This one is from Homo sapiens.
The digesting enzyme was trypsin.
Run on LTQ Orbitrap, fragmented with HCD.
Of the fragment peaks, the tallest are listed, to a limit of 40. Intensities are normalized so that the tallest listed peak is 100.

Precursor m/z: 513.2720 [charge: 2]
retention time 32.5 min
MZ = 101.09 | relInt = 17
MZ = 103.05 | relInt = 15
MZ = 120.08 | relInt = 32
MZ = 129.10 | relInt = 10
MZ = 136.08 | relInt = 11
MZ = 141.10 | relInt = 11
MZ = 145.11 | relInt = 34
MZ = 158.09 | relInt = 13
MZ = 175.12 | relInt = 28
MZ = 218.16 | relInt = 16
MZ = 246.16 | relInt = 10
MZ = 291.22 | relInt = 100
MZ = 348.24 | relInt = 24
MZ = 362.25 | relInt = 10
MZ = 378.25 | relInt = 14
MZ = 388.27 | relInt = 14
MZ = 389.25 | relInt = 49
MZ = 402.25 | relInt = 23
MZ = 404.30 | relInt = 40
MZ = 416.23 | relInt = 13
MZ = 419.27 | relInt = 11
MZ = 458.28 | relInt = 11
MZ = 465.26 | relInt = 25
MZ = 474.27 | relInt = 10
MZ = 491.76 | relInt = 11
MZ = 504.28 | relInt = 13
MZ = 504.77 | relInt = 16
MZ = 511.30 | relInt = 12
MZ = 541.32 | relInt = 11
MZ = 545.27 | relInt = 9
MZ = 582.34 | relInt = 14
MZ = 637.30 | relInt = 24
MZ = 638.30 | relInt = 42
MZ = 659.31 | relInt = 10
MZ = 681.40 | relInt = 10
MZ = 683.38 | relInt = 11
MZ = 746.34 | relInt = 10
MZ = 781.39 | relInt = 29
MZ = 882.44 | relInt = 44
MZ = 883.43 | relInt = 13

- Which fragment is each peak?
  y1+ (175.12) | y3+ (389.25) | y4+ (504.28) | b1+ (246.16) | b4+ (637.30) | y1-NH3+ (158.09) | a1+ (218.16) | F immonium (120.08) | tag ion (145.11)

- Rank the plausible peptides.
  [iTRAQ4plex]-TFEDITR [confident]

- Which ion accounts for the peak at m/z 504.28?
  At m/z 504.28 the ion is y4+, which denotes the last 4 residues (DITR), charge 1+.